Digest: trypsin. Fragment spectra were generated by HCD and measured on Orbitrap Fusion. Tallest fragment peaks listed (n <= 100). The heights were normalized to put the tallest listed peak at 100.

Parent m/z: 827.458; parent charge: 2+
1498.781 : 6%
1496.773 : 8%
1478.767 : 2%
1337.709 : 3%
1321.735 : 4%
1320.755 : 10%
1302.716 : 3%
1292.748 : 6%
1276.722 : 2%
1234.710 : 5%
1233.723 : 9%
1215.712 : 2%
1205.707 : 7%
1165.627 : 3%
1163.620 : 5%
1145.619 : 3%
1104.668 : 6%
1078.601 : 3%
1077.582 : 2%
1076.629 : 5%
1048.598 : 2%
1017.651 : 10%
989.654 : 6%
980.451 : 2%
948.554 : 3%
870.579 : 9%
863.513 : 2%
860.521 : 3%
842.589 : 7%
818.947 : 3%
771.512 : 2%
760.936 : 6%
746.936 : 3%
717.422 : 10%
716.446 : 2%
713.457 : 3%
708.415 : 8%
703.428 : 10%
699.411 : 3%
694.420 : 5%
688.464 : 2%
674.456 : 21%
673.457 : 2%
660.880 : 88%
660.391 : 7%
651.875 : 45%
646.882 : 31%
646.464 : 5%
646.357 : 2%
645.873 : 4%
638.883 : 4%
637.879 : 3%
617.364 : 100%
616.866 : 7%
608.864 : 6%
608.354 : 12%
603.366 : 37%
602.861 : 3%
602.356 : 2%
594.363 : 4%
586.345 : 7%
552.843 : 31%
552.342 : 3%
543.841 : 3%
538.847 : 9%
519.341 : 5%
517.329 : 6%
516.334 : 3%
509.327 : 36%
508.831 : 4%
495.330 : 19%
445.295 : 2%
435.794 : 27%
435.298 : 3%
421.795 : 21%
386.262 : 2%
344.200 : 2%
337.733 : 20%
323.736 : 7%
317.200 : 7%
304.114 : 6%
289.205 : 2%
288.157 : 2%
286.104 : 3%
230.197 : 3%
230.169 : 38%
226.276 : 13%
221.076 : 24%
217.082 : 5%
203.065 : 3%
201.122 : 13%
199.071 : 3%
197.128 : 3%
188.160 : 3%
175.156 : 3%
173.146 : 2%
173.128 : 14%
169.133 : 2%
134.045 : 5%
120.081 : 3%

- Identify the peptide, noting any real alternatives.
  [+229.1629]-SK[+229.1629]PVFSESLSD
Match probability: 0.99

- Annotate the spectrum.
  134.05 (y1 +D), 221.08 (y2 +S), 980.45 (y9), 1337.71 (y10 +K[+229.1629]), 317.20 (b1 +[+229.1629]-S), 674.46 (b2 +K[+229.1629]), 771.51 (b3 +P), 870.58 (b4 +V), 1017.65 (b5 +F), 509.33 (b5^2), 1104.67 (b6 +S), 552.84 (b6^2), 1233.72 (b7 +E), 617.36 (b7^2), 1320.76 (b8 +S), 660.88 (b8^2), 717.42 (b9^2 +L), 760.94 (b10^2 +S), 203.07 (y2-H2O), 543.84 (b6-H2O^2), 1215.71 (b7-H2O), 608.35 (b7-H2O^2), 651.88 (b8-H2O^2), 708.42 (b9-H2O^2), 289.21 (a1), 646.46 (a2), 842.59 (a4), 989.65 (a5), 818.95 (precursor-NH3^2), 169.13 (internal-PV-CO), 173.13 (internal-SL-CO), 197.13 (internal-PV), 199.07 (internal-SE-H2O), 201.12 (internal-SL), 217.08 (internal-SE), 286.10 (internal-SES-H2O), 288.16 (internal-SLS), 304.11 (internal-SES), 120.08 (F immonium), 230.17 (cleaved tag)

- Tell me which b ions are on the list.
  b1, b2, b3, b4, b5, b6, b7, b8, b9 and b10.